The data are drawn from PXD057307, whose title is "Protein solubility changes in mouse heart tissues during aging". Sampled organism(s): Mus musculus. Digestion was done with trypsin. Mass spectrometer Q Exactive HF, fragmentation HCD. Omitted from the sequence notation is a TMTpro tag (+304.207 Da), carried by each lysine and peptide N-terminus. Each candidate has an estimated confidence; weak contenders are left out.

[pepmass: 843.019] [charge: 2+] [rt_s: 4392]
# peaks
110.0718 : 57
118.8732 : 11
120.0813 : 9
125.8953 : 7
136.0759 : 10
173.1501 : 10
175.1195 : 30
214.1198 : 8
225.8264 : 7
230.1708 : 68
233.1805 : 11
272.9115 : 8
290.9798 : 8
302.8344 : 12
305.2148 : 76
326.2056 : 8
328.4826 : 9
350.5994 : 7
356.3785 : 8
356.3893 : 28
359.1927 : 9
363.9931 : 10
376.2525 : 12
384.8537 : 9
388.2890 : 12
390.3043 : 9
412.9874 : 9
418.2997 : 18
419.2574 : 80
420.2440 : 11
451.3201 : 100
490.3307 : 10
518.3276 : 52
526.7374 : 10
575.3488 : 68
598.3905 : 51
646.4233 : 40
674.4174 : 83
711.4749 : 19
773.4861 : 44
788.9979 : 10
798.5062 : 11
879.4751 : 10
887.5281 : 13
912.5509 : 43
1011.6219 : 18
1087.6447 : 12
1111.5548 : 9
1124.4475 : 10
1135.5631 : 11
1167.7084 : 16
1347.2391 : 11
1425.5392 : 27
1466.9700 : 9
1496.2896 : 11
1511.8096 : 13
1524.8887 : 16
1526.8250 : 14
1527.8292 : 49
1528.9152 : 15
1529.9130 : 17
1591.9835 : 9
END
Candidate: NVGVVNSLFK, very high
PTMs: only the fixed ones
Monoisotopic mass: 1684.0169 Da
Intensity explained: 54%
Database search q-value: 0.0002
Source protein: Conserved oligomeric Golgi complex subunit 5 (Cog5, Q8C0L8)
Species: Mus musculus
Observed mass: 1684.023 Da
Residues the ladder does not order: none
Peak labels:
120.08 immonium F
214.12 int VN
305.21 intact tag
419.26 b1
451.32 y1
490.33 a2
518.33 b2
575.35 b3
598.39 y2
646.42 a4
674.42 b4
711.47 y3
773.49 b5
798.51 y4
887.53 b6
912.55 y5
1011.62 y6
1087.64 b8
1167.71 y8